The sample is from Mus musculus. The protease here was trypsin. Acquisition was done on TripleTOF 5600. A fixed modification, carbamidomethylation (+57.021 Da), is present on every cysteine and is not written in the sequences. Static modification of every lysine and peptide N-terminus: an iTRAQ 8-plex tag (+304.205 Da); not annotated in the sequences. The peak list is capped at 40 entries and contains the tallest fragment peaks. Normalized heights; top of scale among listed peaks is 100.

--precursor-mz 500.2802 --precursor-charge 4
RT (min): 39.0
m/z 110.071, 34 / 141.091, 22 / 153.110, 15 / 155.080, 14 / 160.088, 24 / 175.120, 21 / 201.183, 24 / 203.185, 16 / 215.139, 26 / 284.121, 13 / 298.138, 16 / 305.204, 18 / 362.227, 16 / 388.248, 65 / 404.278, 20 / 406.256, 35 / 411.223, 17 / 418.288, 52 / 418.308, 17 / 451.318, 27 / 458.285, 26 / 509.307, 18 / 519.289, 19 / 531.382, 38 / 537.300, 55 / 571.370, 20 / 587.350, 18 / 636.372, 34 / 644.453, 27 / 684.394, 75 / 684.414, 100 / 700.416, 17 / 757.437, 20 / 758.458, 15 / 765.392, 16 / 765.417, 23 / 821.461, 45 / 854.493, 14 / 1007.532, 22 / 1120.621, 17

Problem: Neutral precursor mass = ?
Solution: Neutral mass: 1997.092 Da; formula: (m/z − 1.00728) × 4.

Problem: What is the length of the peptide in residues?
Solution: The peptide has 15 residues.

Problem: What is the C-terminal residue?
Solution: Residue: arginine (R).

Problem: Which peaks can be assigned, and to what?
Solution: 175.120 is y1 +R | 587.350 is y5 | 684.394 is y6 +P | 821.461 is y7 +H | 1007.532 is y9 +AD | 1120.621 is y10 +I | 406.256 is b1 +T | 537.300 is b2 +M | 636.372 is b3 +V | 765.417 is b4 +E | 519.289 is b2-H2O | 509.307 is a2 | 298.138 is internal PAE | 411.223 is internal PAEL | 110.071 is immonium H

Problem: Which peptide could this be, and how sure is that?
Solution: TMVEIIADHPAELVR (99%)